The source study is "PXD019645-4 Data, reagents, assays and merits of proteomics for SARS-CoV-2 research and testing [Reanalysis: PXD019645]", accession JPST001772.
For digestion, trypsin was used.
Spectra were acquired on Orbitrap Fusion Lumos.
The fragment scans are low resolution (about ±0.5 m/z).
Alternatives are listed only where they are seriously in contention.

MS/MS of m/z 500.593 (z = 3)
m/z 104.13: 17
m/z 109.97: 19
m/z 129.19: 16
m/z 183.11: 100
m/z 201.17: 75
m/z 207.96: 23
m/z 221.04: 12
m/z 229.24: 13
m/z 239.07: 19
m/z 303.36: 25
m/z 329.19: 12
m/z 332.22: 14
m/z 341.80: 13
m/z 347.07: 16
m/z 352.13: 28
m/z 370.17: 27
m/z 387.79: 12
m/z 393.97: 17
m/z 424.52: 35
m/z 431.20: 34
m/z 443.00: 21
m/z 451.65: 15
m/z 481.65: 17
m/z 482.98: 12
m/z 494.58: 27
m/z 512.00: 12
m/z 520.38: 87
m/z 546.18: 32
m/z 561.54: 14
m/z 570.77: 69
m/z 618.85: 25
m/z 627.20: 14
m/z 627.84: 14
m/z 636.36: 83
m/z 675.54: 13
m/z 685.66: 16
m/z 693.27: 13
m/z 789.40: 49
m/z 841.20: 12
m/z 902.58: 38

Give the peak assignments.
303.36 [y2] | 431.20 [y3] | 546.18 [y4] | 675.54 [y5] | 789.40 [y6] | 902.58 [y7] | 520.38 [y8++] | 570.77 [y9++] | 636.36 [y10++] | 424.52 [y10+++] | 685.66 [y11++] | 229.24 [b2] | 129.19 [y1-H2O] | 693.27 [b6-H2O] | 201.17 [a2] | 332.22 [a3] | 494.58 [parent-H2O+++] | 104.13 [Imm-M] | 109.97 [Imm-H]

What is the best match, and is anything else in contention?
EVMTHINEDKRK (near certain)

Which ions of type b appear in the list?
b2.